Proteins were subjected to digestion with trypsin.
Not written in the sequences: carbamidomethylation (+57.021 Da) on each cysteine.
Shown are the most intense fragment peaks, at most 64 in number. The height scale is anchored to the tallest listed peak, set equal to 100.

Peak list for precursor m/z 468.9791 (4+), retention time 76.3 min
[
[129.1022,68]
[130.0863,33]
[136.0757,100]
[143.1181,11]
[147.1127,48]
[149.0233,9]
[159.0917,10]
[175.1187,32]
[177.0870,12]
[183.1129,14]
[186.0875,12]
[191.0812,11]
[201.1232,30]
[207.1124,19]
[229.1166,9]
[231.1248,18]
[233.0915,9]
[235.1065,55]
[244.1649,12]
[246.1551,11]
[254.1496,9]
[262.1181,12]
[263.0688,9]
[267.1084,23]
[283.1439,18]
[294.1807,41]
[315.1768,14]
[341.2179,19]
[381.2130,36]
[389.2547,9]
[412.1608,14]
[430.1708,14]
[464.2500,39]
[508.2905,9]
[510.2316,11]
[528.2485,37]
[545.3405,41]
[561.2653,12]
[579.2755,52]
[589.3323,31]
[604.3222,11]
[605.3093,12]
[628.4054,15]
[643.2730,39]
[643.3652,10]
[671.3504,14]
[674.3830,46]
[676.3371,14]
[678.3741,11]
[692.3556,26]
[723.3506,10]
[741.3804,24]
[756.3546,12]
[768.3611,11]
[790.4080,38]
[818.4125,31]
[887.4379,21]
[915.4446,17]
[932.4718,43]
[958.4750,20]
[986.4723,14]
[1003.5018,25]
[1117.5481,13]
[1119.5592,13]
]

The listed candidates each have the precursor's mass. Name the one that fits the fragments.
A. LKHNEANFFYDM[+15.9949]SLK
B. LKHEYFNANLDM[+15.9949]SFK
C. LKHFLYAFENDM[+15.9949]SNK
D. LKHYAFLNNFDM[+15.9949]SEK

The answer is B, LKHEYFNANLDM[+15.9949]SFK. Count of matched b and y ions: 1 for A, 12 for B, 1 for C and 2 for D.

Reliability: 99%
Fragment ions:
y1-18	129.1022
y1-17	130.0863
Imm-Y	136.0757
y1	147.1127
y2	294.1807
y3	381.2130
int HEY-18	412.1608
int HEY	430.1708
y4-64	464.2500
b4	508.2905
y4-18	510.2316
y4	528.2485
y5-64	579.2755
y5	643.2730
b5	671.3504
y6	756.3546
b6	818.4125
b7-17	915.4446
b7	932.4718
b8-17	986.4723
b8	1003.5018
b9	1117.5481